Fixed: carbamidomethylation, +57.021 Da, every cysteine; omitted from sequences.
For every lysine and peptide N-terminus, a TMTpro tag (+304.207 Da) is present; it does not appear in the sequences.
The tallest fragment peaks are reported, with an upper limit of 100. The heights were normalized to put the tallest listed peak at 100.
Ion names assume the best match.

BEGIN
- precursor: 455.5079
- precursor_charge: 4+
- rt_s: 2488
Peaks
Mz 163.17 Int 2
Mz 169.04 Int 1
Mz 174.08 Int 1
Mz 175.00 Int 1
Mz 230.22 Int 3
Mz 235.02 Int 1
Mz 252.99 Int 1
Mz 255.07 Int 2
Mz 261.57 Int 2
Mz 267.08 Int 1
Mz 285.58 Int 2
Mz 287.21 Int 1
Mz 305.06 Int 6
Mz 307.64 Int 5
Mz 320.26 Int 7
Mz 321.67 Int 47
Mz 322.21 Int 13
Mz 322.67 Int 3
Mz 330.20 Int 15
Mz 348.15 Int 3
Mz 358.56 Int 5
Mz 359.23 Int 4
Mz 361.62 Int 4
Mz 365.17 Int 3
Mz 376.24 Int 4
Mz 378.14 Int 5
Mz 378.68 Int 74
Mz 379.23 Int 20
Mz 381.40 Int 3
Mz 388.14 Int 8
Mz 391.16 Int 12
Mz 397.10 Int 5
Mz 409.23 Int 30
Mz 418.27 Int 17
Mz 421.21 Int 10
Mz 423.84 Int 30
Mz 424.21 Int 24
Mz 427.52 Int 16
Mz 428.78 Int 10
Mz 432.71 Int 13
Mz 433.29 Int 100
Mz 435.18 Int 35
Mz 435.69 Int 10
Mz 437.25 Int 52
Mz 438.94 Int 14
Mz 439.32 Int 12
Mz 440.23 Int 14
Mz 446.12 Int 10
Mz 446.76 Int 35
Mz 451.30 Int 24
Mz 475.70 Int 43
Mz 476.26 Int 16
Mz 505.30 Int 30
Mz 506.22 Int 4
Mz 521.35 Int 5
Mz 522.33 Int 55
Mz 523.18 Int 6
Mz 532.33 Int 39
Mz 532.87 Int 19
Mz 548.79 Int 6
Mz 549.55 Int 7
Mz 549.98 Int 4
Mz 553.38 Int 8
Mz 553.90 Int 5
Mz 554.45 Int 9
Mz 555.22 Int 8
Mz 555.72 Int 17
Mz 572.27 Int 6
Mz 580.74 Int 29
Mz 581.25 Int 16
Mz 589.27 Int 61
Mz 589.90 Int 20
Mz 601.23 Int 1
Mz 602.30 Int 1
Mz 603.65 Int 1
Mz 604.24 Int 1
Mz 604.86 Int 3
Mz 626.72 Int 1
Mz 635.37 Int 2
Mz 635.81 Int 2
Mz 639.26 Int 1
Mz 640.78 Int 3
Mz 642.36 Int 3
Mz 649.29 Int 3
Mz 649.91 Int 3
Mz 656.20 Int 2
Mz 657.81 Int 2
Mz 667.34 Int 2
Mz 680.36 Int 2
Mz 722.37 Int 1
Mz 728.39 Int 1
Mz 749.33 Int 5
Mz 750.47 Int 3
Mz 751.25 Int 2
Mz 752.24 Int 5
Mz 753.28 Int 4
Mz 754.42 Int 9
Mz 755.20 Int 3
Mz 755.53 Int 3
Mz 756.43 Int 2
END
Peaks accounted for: 321.67 [b3(2+)], 330.20 [y3(2+)], 376.24 [b1], 378.68 [b4(2+)], 433.29 [y1-H2O or b9(3+)], 435.18 [b5(2+)], 440.23 [y5(2+)], 451.30 [y1], 475.70 [y6(2+)], 505.30 [b2], 506.22 [b2 isotope], 522.33 [y2], 523.18 [y2 isotope], 532.33 [y7(2+)], 580.74 [b8(2+)], 589.27 [y8(2+)]
Peptide matches:
* AEHNLAYGHAK [very high, 99%]
Modifications: only the fixed ones | Precursor error: -0.5 ppm | Matched intensity: 48% | Bonds covered: 9 of 10 | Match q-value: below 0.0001 | From protein: DUF4287 domain-containing protein (KY5_3280, A0A291Q9Q9) | Protein positions: 50-60

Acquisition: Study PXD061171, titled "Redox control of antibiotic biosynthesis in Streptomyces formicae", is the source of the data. Source species: Streptomyces formicae. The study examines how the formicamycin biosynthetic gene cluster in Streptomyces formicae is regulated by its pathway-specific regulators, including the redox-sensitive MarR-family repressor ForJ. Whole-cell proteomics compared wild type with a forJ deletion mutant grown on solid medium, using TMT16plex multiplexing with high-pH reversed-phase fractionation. Experimental condition: material: whole-cell biomass; medium: SFM agar; time: 5 days growth. The protein sample was treated with trypsin for digestion. How were the spectra acquired? On Orbitrap Eclipse, using CID. Low-resolution MS/MS; allow 0.5 m/z on fragment masses.